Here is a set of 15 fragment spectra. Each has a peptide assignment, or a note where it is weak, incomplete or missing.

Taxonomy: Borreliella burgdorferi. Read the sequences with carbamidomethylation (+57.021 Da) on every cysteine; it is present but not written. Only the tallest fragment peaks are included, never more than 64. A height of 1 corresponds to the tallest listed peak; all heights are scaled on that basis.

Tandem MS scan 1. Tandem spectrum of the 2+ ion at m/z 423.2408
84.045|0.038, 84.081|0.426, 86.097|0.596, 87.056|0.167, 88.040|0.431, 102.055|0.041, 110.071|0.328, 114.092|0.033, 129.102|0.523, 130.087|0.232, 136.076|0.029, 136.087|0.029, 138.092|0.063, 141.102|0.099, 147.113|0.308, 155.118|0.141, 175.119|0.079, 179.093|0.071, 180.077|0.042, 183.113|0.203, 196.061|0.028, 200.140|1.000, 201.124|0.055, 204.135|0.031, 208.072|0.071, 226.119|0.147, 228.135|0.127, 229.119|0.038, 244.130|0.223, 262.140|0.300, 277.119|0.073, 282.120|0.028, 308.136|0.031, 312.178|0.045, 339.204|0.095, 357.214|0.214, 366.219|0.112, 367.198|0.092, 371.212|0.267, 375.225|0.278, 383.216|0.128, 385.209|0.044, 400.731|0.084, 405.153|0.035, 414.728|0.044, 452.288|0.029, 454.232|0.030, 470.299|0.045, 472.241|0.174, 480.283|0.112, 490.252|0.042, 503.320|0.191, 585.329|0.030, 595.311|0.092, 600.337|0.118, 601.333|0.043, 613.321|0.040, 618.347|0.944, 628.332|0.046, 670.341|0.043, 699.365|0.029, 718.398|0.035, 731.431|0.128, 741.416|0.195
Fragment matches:
immonium K-NH3	84.081
immonium L/I	86.097
a1	87.056
immonium D	88.040
y1-H2O	129.102
y1-NH3	130.087
y1	147.113
a2	200.140
N[Deamidated]I-CO internal	201.124
b2	228.135
N[Deamidated]I internal	229.119
y2-H2O	244.130
y2	262.140
b3-NH3	339.204
y3-H2O	357.214
y6++	366.219
y3	375.225
p-NH3++	414.728
b4-NH3	454.232
IKN[Deamidated]I internal	470.299
y4-H2O	472.241
y4	490.252
y5-H2O	600.337
y5-H2O isotope	601.333
y5	618.347
b6	699.365
y6	731.431
Match: NIKN[Deamidated]IDK
Conf.: 99%
Also possible: n/a
Mods: deamidation on N4

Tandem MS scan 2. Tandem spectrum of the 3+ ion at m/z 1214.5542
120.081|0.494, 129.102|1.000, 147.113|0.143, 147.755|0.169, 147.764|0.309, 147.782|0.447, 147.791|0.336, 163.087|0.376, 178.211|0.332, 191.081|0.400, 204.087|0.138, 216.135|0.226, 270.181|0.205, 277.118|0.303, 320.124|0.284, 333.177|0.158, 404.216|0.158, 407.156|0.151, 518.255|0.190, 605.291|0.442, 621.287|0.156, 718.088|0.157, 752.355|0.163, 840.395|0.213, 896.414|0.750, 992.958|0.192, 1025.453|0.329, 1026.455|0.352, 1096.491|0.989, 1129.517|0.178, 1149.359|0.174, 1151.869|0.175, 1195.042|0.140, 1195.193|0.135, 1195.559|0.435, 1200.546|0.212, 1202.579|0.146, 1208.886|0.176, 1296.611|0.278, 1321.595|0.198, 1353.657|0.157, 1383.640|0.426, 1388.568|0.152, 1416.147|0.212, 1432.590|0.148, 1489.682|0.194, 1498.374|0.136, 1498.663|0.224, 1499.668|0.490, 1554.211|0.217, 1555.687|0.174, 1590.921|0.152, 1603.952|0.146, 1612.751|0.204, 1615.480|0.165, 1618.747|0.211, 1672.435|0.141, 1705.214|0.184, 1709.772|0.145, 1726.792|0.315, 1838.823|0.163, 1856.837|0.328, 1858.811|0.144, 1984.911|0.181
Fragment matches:
immonium F	120.081
y1-H2O	129.102
y1	147.113
y3	333.177
y4	404.216
y5	518.255
y6	605.291
y7	752.355
y9	896.414
y10	1025.453
y10 isotope	1026.455
y11	1096.491
b18++	1129.517
y12	1195.559
y13	1296.611
y14	1383.640
y26++	1416.147
y27++	1489.682
y15	1498.663
y15 isotope	1499.668
y28++	1554.211
y17-NH3	1709.772
y17	1726.792
y18-NH3	1838.823
Match: [Acetyl]-FESKEFDDFEN[Deamidated]ILKEDLDSTVAEGSFSNAGEK via the M+1 peak
Conf.: 80%
Also possible: FESK[Acetyl]EFDDFEN[Deamidated]ILKEDLDSTVAEGSFSNAGEK via the M+1 peak (prob. 15%)
The doubt is over which residue is modified.

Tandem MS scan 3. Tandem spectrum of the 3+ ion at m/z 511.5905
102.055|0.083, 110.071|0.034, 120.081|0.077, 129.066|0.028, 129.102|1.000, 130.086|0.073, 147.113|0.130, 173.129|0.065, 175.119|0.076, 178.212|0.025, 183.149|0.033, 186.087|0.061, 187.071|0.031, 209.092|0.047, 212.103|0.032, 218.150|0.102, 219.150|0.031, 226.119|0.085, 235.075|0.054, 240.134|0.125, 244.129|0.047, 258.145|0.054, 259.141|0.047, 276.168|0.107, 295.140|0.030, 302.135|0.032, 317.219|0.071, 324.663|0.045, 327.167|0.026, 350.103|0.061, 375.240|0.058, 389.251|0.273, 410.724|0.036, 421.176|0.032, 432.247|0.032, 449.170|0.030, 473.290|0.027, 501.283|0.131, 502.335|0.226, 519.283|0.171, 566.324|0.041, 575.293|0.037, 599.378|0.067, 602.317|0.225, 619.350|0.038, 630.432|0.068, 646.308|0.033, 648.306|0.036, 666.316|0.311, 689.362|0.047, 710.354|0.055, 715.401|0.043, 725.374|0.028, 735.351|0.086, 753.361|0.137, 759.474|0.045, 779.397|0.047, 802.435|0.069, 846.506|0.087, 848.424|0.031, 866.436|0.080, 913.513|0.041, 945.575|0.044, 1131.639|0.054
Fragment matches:
immonium F	120.081
y1-H2O	129.102
y1-NH3	130.086
y1	147.113
y2	218.150
y2 isotope	219.150
VGS-H2O internal	226.119
VGS internal	244.129
b2-NH3	259.141
b2	276.168
SDV internal	302.135
y3	317.219
b6-H2O++	324.663
M[Oxidation]SD internal	350.103
b3	375.240
M[Oxidation]SDV internal	449.170
b5-H2O	501.283
y6-CH4SO	602.317
b7-CH4SO	689.362
y7-CH4SO	715.401
a7	725.374
b7-H2O	735.351
b7	753.361
y7	779.397
y8-CH4SO	802.435
b8-H2O	848.424
b8	866.436
Match: KFVGSM[Oxidation]SLM[Oxidation]SDVAK via the M+1 peak
Conf.: 99%
Also possible: n/a
Mods: oxidation on M6 and oxidation on M9

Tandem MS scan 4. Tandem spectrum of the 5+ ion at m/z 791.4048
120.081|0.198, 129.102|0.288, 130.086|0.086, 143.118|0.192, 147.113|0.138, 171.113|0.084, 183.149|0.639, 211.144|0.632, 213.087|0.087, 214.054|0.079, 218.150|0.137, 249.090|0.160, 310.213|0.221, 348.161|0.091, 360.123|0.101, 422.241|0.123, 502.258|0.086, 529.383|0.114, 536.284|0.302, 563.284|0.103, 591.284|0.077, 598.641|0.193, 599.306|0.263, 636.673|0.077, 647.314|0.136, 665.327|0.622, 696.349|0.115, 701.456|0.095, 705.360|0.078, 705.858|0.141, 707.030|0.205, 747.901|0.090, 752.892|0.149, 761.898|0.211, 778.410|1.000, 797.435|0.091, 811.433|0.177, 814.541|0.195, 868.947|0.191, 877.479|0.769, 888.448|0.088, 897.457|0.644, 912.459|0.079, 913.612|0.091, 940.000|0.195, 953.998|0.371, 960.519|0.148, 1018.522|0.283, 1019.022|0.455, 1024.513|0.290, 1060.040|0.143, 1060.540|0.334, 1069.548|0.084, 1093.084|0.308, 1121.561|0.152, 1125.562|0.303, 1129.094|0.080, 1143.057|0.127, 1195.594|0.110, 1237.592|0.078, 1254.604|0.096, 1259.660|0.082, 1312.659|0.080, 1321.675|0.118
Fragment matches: nothing assigned
Match: unknown

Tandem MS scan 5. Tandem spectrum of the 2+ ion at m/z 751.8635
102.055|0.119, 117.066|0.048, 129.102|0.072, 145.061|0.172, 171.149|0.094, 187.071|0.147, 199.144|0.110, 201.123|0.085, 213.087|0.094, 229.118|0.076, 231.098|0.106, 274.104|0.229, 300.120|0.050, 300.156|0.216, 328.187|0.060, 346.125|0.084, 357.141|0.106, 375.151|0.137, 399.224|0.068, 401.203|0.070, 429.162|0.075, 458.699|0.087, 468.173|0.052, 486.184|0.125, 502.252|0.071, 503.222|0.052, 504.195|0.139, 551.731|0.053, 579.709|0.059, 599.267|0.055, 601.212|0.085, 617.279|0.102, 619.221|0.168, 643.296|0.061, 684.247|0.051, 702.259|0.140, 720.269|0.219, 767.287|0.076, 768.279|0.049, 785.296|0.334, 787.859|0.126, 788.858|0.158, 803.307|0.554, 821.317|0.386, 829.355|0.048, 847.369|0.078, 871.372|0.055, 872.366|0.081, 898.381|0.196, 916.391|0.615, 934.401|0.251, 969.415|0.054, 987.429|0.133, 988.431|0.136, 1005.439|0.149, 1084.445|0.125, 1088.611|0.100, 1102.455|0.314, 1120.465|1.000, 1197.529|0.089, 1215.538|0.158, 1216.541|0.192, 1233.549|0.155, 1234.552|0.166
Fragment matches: nothing assigned
Match: not identified

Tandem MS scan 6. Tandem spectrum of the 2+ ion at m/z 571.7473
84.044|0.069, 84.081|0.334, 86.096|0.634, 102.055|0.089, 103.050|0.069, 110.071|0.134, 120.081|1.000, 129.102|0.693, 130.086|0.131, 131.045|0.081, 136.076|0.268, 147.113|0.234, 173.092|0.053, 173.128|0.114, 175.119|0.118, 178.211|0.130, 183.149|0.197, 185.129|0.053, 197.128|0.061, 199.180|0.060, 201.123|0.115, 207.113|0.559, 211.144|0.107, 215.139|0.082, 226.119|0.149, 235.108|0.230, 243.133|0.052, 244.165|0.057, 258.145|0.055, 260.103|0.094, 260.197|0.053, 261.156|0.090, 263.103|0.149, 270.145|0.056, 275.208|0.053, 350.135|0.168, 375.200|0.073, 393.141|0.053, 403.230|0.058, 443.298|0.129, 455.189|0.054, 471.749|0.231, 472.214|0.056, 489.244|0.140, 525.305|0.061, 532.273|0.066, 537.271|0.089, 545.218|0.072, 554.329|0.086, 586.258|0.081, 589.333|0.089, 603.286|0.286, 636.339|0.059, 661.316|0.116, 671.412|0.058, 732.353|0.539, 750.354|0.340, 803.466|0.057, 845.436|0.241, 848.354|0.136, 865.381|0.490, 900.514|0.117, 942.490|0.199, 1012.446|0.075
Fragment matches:
immonium K-NH3	84.081
a1	102.055
immonium F	120.081
y1-H2O	129.102
y1-NH3	130.086
y1	147.113
y2	261.156
y3	375.200
y4-NH3	472.214
y4	489.244
y5-NH3	586.258
y5	603.286
y6	750.354
y7-NH3	848.354
y7	865.381
y8	1012.446
Match: [Acetyl]-SFDFNNNNK via the M+1 peak
Conf.: 90%
Also possible: n/a
Mods: acetylation on the N-terminus

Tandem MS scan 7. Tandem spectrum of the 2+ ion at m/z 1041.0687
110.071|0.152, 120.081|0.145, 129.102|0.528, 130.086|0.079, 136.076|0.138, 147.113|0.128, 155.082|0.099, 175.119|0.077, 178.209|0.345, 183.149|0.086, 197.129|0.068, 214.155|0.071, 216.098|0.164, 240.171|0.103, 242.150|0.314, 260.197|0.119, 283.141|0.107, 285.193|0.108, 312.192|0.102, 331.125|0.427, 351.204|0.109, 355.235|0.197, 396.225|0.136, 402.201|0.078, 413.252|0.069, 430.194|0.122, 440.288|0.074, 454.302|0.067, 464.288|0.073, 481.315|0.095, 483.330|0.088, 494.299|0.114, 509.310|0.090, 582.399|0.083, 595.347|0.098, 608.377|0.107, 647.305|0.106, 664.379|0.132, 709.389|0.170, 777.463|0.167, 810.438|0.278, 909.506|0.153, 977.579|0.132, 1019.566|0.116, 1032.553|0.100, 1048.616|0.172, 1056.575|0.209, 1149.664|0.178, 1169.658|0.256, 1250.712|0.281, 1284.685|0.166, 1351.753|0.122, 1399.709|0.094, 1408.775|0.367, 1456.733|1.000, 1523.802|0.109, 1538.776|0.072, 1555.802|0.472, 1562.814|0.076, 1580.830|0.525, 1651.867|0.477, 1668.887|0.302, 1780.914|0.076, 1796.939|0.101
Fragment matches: nothing assigned
Match: not identified

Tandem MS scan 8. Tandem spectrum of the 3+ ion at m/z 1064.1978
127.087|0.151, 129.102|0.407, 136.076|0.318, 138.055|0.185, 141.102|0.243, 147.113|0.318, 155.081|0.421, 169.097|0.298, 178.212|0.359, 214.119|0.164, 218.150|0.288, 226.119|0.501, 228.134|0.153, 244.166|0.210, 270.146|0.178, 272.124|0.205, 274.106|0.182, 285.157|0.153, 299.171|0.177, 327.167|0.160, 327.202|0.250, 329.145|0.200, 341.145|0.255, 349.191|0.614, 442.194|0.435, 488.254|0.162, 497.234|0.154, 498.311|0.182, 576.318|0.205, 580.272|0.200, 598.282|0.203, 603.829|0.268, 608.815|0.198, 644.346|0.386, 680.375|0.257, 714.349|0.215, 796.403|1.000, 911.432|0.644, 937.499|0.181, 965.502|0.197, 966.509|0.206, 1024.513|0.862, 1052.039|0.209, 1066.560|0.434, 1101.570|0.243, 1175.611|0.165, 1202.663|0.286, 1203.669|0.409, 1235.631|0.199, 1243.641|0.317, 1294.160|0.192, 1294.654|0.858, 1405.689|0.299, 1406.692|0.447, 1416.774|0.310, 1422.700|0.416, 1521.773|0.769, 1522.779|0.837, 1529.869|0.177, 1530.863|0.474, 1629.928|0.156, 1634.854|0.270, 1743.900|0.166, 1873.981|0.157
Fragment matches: nothing assigned
Match: none found

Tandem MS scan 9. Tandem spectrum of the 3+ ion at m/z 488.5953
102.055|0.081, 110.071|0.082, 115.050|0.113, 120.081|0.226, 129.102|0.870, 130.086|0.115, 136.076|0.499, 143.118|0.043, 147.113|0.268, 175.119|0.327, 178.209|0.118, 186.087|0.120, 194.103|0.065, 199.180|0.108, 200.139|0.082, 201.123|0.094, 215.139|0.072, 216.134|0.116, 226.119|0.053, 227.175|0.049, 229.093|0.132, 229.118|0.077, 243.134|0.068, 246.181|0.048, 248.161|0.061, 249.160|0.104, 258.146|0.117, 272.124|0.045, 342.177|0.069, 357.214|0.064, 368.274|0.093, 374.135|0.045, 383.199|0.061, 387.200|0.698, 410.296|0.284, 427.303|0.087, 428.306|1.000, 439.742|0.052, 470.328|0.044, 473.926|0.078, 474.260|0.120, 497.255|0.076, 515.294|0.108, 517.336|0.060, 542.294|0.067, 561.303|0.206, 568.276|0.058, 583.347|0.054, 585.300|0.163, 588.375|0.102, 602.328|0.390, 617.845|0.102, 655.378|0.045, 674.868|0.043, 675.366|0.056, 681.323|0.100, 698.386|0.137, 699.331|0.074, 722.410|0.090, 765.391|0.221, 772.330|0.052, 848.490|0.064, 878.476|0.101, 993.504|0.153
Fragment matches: nothing assigned
Match: unassigned

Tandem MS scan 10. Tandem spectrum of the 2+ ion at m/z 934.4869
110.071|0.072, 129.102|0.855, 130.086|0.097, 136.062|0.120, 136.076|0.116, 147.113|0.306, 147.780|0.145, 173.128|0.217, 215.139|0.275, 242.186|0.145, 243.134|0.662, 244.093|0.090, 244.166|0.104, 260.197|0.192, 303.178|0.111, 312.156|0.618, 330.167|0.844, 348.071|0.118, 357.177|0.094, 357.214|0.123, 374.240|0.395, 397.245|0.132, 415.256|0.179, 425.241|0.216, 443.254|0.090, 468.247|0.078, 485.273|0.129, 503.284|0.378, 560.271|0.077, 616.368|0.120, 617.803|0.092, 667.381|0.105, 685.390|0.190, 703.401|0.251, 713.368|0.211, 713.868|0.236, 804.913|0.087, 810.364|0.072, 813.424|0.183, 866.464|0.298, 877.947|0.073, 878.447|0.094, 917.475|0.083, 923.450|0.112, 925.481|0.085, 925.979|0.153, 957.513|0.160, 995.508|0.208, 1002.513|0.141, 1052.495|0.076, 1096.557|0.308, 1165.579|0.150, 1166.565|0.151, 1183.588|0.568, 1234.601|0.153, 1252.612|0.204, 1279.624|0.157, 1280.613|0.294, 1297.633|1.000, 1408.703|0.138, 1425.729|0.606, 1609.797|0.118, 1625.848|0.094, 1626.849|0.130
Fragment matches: nothing assigned
Match: no confident match

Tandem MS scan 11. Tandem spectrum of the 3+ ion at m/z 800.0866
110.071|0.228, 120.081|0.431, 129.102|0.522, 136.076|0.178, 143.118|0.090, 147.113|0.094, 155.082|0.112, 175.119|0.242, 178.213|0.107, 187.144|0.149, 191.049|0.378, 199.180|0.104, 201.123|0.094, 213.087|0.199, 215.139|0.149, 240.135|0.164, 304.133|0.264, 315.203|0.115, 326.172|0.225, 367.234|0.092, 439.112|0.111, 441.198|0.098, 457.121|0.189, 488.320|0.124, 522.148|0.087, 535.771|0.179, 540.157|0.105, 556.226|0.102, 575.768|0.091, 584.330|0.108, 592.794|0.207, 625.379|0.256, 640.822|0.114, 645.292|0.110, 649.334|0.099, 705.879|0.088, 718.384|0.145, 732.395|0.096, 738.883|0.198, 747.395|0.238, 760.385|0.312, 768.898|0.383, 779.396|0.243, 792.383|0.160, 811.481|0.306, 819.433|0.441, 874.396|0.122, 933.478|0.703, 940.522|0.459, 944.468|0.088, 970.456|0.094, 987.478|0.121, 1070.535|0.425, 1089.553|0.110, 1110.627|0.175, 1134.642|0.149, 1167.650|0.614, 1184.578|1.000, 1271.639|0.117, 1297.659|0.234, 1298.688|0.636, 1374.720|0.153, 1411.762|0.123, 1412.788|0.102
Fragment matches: nothing assigned
Match: unassigned

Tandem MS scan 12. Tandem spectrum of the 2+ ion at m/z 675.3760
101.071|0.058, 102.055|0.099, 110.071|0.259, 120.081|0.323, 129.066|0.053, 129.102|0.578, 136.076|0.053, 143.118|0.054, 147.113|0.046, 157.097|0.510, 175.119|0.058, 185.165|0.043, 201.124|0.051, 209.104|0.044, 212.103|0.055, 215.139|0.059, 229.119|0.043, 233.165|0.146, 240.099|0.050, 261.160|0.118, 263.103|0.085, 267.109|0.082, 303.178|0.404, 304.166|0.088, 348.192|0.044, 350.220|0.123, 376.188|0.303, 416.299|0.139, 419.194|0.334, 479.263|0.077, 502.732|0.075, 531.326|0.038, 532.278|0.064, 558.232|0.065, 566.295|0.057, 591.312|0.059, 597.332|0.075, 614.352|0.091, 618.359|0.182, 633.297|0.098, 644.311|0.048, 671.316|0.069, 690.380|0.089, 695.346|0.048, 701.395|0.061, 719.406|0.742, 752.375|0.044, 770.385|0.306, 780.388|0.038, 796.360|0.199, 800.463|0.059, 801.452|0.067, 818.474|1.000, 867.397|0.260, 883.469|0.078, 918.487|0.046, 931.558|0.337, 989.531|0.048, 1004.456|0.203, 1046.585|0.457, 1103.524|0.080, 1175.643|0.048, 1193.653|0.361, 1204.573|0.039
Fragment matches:
immonium F	120.081
y1-H2O	129.102
y1	147.113
VT internal	201.124
DI internal	229.119
FD internal	263.103
FDI internal	376.188
y3	416.299
y4	531.326
y10++	597.332
y5	618.359
y6-H2O	701.395
y6	719.406
y7-H2O	800.463
y7-NH3	801.452
y7	818.474
y8	931.558
y9	1046.585
y10-H2O	1175.643
y10	1193.653
Match: [Acetyl]-IFDIVTSDRLK via the M+1 peak
Conf.: 99%
Also possible: n/a
Mods: acetylation on the N-terminus

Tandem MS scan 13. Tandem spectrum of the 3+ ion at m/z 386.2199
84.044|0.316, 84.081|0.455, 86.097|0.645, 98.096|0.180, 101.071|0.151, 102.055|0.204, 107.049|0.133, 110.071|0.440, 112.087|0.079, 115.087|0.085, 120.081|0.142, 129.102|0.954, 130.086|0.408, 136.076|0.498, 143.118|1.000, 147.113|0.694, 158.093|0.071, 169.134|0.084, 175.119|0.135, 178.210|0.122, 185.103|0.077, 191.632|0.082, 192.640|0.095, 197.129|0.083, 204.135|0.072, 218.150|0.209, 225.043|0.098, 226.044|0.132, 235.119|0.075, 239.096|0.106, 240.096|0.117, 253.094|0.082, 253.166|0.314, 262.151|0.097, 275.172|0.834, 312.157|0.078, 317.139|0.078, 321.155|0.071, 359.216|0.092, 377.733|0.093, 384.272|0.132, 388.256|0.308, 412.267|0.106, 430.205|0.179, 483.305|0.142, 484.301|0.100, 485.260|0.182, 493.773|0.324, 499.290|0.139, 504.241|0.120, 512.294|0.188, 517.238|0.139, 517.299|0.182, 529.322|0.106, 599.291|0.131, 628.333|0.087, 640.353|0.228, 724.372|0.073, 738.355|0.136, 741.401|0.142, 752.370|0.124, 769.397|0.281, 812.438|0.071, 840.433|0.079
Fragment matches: nothing assigned
Match: unassigned

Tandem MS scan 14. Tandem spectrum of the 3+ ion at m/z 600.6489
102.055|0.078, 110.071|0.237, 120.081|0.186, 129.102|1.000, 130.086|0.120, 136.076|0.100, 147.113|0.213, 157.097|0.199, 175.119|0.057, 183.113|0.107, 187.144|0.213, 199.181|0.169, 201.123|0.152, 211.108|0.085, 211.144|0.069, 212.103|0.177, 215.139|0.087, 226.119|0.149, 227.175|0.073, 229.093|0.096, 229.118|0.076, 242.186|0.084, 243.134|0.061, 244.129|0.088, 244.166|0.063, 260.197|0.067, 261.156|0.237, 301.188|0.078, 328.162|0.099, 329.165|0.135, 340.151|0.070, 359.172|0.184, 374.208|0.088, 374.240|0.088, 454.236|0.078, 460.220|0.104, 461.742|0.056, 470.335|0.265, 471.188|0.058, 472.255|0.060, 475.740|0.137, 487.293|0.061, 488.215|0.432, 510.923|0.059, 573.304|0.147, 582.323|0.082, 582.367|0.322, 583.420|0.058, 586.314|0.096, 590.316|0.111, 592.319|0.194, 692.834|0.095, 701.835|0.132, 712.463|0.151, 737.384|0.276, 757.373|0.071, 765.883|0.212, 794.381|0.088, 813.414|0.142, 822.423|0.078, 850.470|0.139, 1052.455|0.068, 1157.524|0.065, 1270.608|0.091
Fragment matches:
immonium E	102.055
immonium H	110.071
immonium F	120.081
y1-H2O	129.102
y1-NH3	130.086
y1	147.113
y2-NH3	244.129
y2	261.156
y3	374.240
y13+++	510.923
y5	590.316
y12-H2O++	692.834
y12++	701.835
y6	737.384
y13-NH3++	757.373
y13++	765.883
y14-H2O++	813.414
y14++	822.423
y7	850.470
Match: [Acetyl]-LLKENGDHLFSEINK via the M+1 peak
Conf.: 95%
Also possible: n/a
Mods: acetylation on the N-terminus

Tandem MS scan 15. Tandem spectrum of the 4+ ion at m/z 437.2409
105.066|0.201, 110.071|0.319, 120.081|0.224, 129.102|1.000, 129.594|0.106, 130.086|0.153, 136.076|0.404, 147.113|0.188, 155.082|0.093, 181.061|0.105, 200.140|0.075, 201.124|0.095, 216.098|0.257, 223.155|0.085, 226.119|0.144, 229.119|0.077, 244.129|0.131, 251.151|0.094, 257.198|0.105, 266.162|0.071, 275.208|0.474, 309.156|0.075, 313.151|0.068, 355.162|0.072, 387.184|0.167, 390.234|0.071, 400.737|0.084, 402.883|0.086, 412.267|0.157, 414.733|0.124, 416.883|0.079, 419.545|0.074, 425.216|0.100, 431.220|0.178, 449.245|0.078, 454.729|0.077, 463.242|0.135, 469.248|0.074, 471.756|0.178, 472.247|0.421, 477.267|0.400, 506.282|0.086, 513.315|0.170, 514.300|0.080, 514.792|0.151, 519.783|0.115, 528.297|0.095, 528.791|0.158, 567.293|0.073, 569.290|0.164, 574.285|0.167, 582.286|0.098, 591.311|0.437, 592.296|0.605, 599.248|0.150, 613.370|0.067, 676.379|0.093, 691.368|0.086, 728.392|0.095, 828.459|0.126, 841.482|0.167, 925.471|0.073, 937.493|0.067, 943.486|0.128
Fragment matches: nothing assigned
Match: unknown